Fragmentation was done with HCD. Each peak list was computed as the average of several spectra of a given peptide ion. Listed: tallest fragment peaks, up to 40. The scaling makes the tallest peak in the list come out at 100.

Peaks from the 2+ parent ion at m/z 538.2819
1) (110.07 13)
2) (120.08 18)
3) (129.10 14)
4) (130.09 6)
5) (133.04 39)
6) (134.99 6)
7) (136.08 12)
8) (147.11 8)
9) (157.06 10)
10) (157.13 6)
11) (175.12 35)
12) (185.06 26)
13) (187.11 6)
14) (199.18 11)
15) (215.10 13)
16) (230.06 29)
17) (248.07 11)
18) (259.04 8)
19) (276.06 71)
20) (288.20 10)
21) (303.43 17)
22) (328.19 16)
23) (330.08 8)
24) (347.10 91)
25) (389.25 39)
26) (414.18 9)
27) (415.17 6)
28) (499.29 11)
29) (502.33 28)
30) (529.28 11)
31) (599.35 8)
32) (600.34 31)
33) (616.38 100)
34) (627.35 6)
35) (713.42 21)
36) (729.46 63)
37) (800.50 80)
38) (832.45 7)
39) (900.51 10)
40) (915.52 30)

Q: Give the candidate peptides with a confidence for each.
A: {"C(cam)DALNITLR": "99%"}

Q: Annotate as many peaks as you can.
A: 175.12 -> y1 | 288.20 -> y2 | 389.25 -> y3 | 502.33 -> y4 | 616.38 -> y5 | 729.46 -> y6 | 800.50 -> y7 | 915.52 -> y8 | 276.06 -> b2 | 347.10 -> b3 | 599.35 -> y5-NH3 | 133.04 -> a1 | 248.07 -> a2 | 529.28 -> p-H2O 2+